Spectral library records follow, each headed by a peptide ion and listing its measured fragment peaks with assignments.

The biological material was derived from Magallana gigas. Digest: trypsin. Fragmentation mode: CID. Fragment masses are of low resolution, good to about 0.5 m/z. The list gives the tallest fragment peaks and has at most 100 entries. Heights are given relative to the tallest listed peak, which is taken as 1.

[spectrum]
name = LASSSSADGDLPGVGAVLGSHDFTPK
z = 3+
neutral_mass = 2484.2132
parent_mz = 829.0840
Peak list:
400.30:0.028
428.22:0.024
497.24:0.045
515.52:0.024
568.29:0.030
586.40:0.051
604.30:0.029 [b7]
615.52:0.073
697.86:0.025
701.40:0.033
703.79:0.067
704.42:0.040
710.04:0.037
719.35:0.076 [b8]
732.86:0.037
738.95:0.030
741.48:0.182 [y15++]
742.14:0.067
748.61:0.044
750.33:0.046
755.94:0.236
756.73:0.026
762.03:0.275
764.52:0.030
767.97:0.294 [y24+++]
785.60:0.054
788.99:0.029
791.77:0.041
794.48:0.027
795.76:0.027
796.71:0.033
797.97:0.134 [y16++]
798.68:0.081
799.66:0.026
801.71:0.031
805.20:0.058
806.68:0.044
807.68:0.038
808.64:0.046
810.71:0.079
811.51:0.295
812.52:0.027
813.68:0.069
814.85:0.031
816.25:0.024
817.42:0.792
818.81:0.037
819.78:0.067
820.76:0.053
855.58:0.114 [y17++]
873.14:0.025
874.54:0.024
875.25:0.043
884.22:0.555 [y18++]
888.41:0.074 [y8]
889.35:0.040 [y8 iso1]
891.43:0.027 [b10]
892.42:0.025
913.39:0.024
925.37:0.029
932.35:0.042
933.15:0.042
941.78:1.000 [y19++]
943.63:0.041
968.34:0.041
975.64:0.026
977.00:0.258 [y20++]
977.61:0.308
979.93:0.029
986.39:0.035
988.51:0.033
990.24:0.028
997.70:0.032
1011.74:0.071
1016.30:0.028
1020.77:0.643 [y21++]
1021.76:0.081
1025.37:0.048
1026.41:0.037
1029.68:0.048
1032.81:0.025
1037.70:0.030
1038.77:0.060
1046.30:0.035
1064.31:0.365 [y22++]
1065.22:0.035
1069.61:0.025
1081.44:0.035
1089.81:0.040
1100.46:0.033
1107.72:0.199 [y23++]
1108.54:0.051
1112.46:0.044
1127.52:0.059
1128.62:0.108
1133.26:0.030
1142.73:0.040
1151.30:0.344 [y24++]
1152.16:0.059
1228.67:0.028 [y12]
Assignment confidence: very strong, 99%

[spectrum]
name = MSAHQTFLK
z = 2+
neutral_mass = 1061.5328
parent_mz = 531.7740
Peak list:
175.08:0.069
187.21:0.020
215.17:0.021
226.21:0.020
260.17:0.029 [y2]
268.23:0.030
272.16:0.066 [b3-H2O]
283.25:0.033
286.23:0.019
318.37:0.058
339.20:0.026
347.25:0.027
359.79:0.039
367.17:0.054
385.20:0.041
386.24:0.021
387.33:0.165 [y6++]
387.96:0.044
399.30:0.024
403.33:0.038
405.31:0.080
407.38:0.034 [y3]
408.46:0.046
414.22:0.042
416.38:0.050
417.34:0.070
418.12:0.046
422.98:0.262 [y7++]
427.26:0.051 [b4]
436.36:0.039
444.34:0.032
445.29:0.055
457.51:0.026
462.38:0.022
466.54:0.217 [y8++]
471.51:0.057
473.66:0.046
474.52:0.021
479.19:0.048
480.32:0.036
482.29:0.045
483.45:0.019
487.63:0.028
496.51:0.052
497.44:0.044
498.63:0.024
499.67:0.056
500.53:0.047
501.65:0.030
504.45:0.045
505.42:0.028
507.48:0.019
508.39:0.069 [y4]
509.54:0.031 [y4 iso1]
510.38:0.047
513.54:0.830
514.45:0.195
515.33:0.096
516.41:0.020
519.54:0.023
522.26:0.554
523.04:1.000 [p-H2O++]
523.98:0.056
555.27:0.044 [b5]
558.31:0.050
579.11:0.021
581.44:0.056
597.65:0.024
600.44:0.027
618.49:0.043
619.43:0.038
636.45:0.120 [y5]
637.43:0.029 [y5 iso1]
647.39:0.035
656.33:0.112 [b6]
657.40:0.031 [b6 iso1]
687.30:0.021
773.48:0.119 [y6]
774.51:0.038 [y6 iso1]
785.34:0.037 [b7-H2O]
787.47:0.054
788.43:0.042
803.41:0.059 [b7]
833.45:0.061
834.49:0.045
844.47:0.080 [y7]
845.44:0.039 [y7 iso1]
858.45:0.019
886.54:0.080
887.48:0.039
888.46:0.032
889.45:0.030
898.38:0.039
899.48:0.018
904.56:0.027
915.68:0.020
916.44:0.114 [b8]
917.47:0.048 [b8 iso1]
931.51:0.074 [y8]
932.50:0.024 [y8 iso1]
Assignment confidence: very strong, 99%

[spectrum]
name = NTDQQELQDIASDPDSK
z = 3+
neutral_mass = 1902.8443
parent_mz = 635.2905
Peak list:
415.36:0.040
428.28:0.034 [y4-H2O]
446.41:0.183 [y4]
479.33:0.056
489.95:0.056
504.21:0.036
521.98:0.052
529.20:0.037
536.89:0.148 [b9++]
538.18:0.078
542.26:0.034
557.61:0.033
561.34:0.231 [y5]
562.53:0.038 [y5 iso1]
564.66:0.041
565.58:0.033
570.31:0.046
571.21:0.071
572.58:0.067
575.41:0.050
577.49:0.073
579.06:0.245
580.00:0.084
584.41:0.143 [b10-H2O++]
587.36:0.071 [b5]
591.53:0.059
592.34:0.066
593.42:1.000 [b10++]
594.65:0.073
595.44:0.072
599.21:0.053
602.07:0.038
604.30:0.092
605.53:0.054
607.05:0.053
608.46:0.040
610.11:0.048
611.09:0.072
612.48:0.047
613.54:0.096
614.57:0.109
615.49:0.035
616.33:0.065
617.32:0.172
618.30:0.170
619.77:0.264
620.50:0.230
621.61:0.061
623.19:0.250
623.85:0.245
624.81:0.081
625.79:0.129
626.55:0.342
627.41:0.105
648.35:0.465 [y6]
649.36:0.064 [y6 iso1]
659.14:0.047
663.04:0.046
663.91:0.044
665.05:0.043
669.60:0.047
670.61:0.044
672.45:0.355 [b12++]
681.64:0.041
686.67:0.033
689.25:0.081
693.63:0.043
694.68:0.037
699.44:0.032
701.29:0.103 [y7-H2O]
709.60:0.042
716.27:0.137 [b6]
717.34:0.042 [b6 iso1]
719.37:0.910 [y7]
720.49:0.191 [y7 iso1]
727.65:0.071
728.53:0.042
729.79:0.094 [b13++]
741.86:0.035
746.54:0.032
752.66:0.036
760.79:0.043
788.92:0.041
796.10:0.045
798.34:0.036
812.51:0.032
814.56:0.036
829.39:0.062 [b7]
830.26:0.036 [b7 iso1]
836.25:0.067
845.07:0.065
852.59:0.078
879.40:0.040
880.06:0.051
895.67:0.034
929.59:0.032
947.50:0.060 [y9]
957.35:0.077
1072.39:0.347 [b9]
1073.49:0.093 [b9 iso1]
Assignment confidence: very strong, 99%

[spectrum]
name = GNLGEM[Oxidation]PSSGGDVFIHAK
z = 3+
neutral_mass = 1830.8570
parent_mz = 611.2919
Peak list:
240.27:0.018
257.33:0.013
267.45:0.012
268.28:0.017
285.15:0.049 [b3]
297.25:0.018
325.10:0.063 [b4-NH3]
342.21:0.017
355.31:0.021 [y3]
436.21:0.039 [b9-H2O++]
453.68:0.019
454.32:0.047
455.31:0.020
471.35:0.018
472.47:0.016
496.54:0.013
501.31:0.011
506.76:0.019
514.23:0.010
516.03:0.015
516.89:0.013
517.71:0.015
537.33:0.016
548.48:0.017
550.51:0.011
552.48:0.015
554.68:0.473 [y16+++]
555.81:0.029
556.66:0.015
559.27:0.015
562.59:0.011
564.11:0.018
567.07:0.016
575.38:0.045
576.35:0.011
578.66:0.013
579.51:0.015
581.07:0.058
583.06:0.038
584.36:0.043
585.19:0.016
586.39:0.013
589.35:0.025
590.05:0.042
590.74:0.030
592.01:0.012
593.20:0.039
594.30:0.046
595.42:0.030
599.11:0.056
600.05:0.716
601.27:0.111
602.41:0.118
603.23:0.026
642.92:0.011
645.36:0.010
659.71:0.012
673.08:0.016
676.45:0.027
677.59:0.011
681.66:0.403 [y13++]
682.48:0.085
683.74:0.011
685.35:0.011
714.79:0.015
716.05:0.017
728.71:0.015
734.52:0.016
735.48:0.014
737.24:0.058
737.96:0.020
740.85:0.011
742.56:0.022
746.23:0.294 [y14++]
747.07:0.044
748.06:0.014
757.30:0.013
765.68:0.019
774.41:0.540 [y15++]
775.13:1.000
776.35:0.050
777.69:0.020
778.82:0.011
785.60:0.017
797.54:0.013
802.45:0.011
808.73:0.012
823.80:0.018
826.71:0.011
831.30:0.329 [y16++]
831.99:0.109
835.19:0.062
843.41:0.020
844.48:0.016
872.39:0.014
884.55:0.016
997.49:0.013
1030.40:0.021 [y10]
1031.54:0.012 [y10 iso1]
1214.80:0.014
Assignment confidence: very strong, 98%

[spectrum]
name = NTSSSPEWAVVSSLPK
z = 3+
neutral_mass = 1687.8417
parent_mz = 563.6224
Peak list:
216.16:0.029 [b2]
244.24:0.107 [y2]
357.23:0.049 [y3]
375.06:0.055
444.35:0.090 [y4]
452.28:0.228
453.37:0.062
454.60:0.026
462.63:0.026
471.68:0.078
476.91:0.049
480.65:0.070
490.48:0.028
493.77:0.047
495.78:0.042
499.31:0.047
517.55:0.030
521.25:0.137 [b10-H2O++]
522.05:0.026
524.80:0.049
527.64:0.053
528.30:0.044
529.59:0.041
530.37:0.118 [b10++]
531.37:0.121 [y5]
535.51:0.050
540.46:0.031
541.60:0.036
542.68:0.063
543.48:0.044
544.76:0.029
545.46:0.108
546.20:0.076
547.05:0.052
548.15:0.036
549.08:0.065
549.99:0.071
551.48:0.189
552.31:0.047
553.98:0.152
554.63:0.161
570.82:0.051
572.45:0.027
579.68:0.083 [b11++]
588.74:0.036
594.40:0.051
600.37:1.000
601.39:0.100
602.01:0.031
603.95:0.031
605.45:0.031
614.29:0.102 [b12-H2O++]
618.37:0.035
622.84:0.050
623.50:0.071
625.75:0.039
626.42:0.030
629.19:0.076
630.46:0.224 [y6]
636.65:0.035
637.66:0.032
638.61:0.044
639.88:0.034
645.81:0.039
648.79:0.135
650.23:0.030
653.57:0.041
657.73:0.097
658.77:0.042
668.30:0.026
674.66:0.029
678.27:0.032
679.33:0.037
682.61:0.048
684.24:0.038
685.26:0.036
687.10:0.039
693.83:0.081 [y13++]
694.87:0.029
702.50:0.051
703.46:0.308 [b7]
705.31:0.144
706.00:0.035
714.24:0.285
715.18:0.027
722.42:0.036
723.35:0.076
724.21:0.051
726.77:0.045
728.64:0.035
729.52:0.097 [y7]
730.30:0.042
737.36:0.307 [y14++]
738.26:0.030
751.40:0.037
769.20:0.029
787.02:0.051
801.73:0.030
822.47:0.033
960.45:0.053 [b9]
Assignment confidence: very strong, 99%